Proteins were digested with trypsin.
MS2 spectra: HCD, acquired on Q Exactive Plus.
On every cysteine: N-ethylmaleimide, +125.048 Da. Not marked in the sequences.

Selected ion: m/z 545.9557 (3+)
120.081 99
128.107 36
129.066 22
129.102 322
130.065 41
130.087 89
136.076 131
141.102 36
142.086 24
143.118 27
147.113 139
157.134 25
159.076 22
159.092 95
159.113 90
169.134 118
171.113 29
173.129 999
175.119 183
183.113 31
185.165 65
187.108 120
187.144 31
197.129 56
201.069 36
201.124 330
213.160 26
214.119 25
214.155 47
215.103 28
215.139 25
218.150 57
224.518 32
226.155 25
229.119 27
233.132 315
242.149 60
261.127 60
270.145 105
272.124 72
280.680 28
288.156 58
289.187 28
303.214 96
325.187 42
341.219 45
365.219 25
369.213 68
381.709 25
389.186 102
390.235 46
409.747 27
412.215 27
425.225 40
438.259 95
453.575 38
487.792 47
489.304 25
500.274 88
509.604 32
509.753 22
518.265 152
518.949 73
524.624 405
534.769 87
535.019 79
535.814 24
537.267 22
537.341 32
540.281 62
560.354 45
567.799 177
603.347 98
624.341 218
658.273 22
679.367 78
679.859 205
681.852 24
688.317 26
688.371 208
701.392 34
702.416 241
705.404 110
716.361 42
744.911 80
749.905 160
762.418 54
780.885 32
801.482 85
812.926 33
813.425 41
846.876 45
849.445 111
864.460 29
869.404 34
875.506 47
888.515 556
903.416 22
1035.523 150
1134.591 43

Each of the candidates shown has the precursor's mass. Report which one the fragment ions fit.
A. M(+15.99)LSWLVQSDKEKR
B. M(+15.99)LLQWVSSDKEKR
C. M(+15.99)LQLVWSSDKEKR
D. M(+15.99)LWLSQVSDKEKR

C

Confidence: 99%
Explained peaks:
m/z 159.092: immonium W
m/z 175.119: y1
m/z 197.129: b2-CH4SO
m/z 233.132: a2
m/z 261.127: b2
m/z 280.680: y4^2
m/z 303.214: y2
m/z 325.187: b3-CH4SO
m/z 341.219: internal-QLV
m/z 381.709: y6^2
m/z 389.186: b3
m/z 425.225: y7^2
m/z 509.753: y8-NH3^2
m/z 518.265: y8^2
m/z 524.624: prec-CH4SO^3
m/z 537.341: b5-CH4SO
m/z 540.281: prec-NH3^3
m/z 560.354: y4
m/z 567.799: y9^2
m/z 624.341: y10^2
m/z 679.367: y11-H2O^2
m/z 679.859: y11-NH3^2
m/z 688.371: y11^2
m/z 744.911: y12^2
m/z 762.418: y6
m/z 849.445: y7
m/z 1035.523: y8
m/z 1134.591: y9